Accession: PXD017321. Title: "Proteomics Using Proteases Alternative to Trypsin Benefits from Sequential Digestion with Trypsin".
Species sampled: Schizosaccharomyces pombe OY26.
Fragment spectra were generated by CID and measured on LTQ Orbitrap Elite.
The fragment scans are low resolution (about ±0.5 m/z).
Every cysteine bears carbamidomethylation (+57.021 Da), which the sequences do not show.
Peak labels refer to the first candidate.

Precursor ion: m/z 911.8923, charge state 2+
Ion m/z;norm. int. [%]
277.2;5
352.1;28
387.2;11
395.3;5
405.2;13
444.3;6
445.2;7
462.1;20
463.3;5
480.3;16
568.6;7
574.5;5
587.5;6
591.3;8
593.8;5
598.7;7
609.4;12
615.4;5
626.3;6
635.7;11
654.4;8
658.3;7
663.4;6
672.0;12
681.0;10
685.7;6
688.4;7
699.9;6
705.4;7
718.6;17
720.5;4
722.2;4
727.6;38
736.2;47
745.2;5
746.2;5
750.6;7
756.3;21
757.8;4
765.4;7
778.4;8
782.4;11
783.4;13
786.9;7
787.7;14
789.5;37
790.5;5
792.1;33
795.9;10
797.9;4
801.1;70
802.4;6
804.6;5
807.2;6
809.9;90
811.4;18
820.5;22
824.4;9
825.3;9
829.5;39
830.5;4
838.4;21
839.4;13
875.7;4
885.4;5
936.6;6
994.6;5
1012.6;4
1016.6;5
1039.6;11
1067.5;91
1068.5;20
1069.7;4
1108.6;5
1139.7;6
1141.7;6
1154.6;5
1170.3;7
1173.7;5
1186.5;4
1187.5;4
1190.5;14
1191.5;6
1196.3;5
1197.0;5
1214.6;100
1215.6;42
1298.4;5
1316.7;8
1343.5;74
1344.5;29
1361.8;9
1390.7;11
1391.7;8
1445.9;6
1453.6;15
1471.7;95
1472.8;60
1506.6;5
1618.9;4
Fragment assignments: [(352.1, "y(3)"), (405.2, "a(4)"), (462.1, "y(4)-H2O"), (480.3, "y(4)"), (591.3, "y(5)-H2O"), (609.4, "y(5)"), (615.4, "b(6)-H2O"), (736.2, "b(12)++"), (756.3, "y(6)"), (789.5, "b(7)"), (790.5, "b(7) iso1"), (809.9, "b(13)++"), (838.4, "b(14)++"), (1039.6, "a(9)"), (1067.5, "b(9)"), (1068.5, "b(9) iso1"), (1190.5, "y(9)"), (1191.5, "y(9) iso1"), (1214.6, "b(10)"), (1215.6, "b(10) iso1"), (1343.5, "b(11)"), (1344.5, "b(11) iso1"), (1390.7, "y(11)"), (1391.7, "y(11) iso1"), (1453.6, "b(12)-H2O"), (1471.7, "b(12)"), (1472.8, "b(12) iso1"), (1618.9, "b(13)")]
Peptide candidates:
1) TTDDSLRDYFEQFGE [very strong]
Modifications: none
Theoretical neutral mass: 1821.7693 Da
Backbone bonds with an ion: 9 of 14
Protein match: Uncharacterized RNA-binding protein C660.15 (SPBC660.15, O94432)
Location: 174-188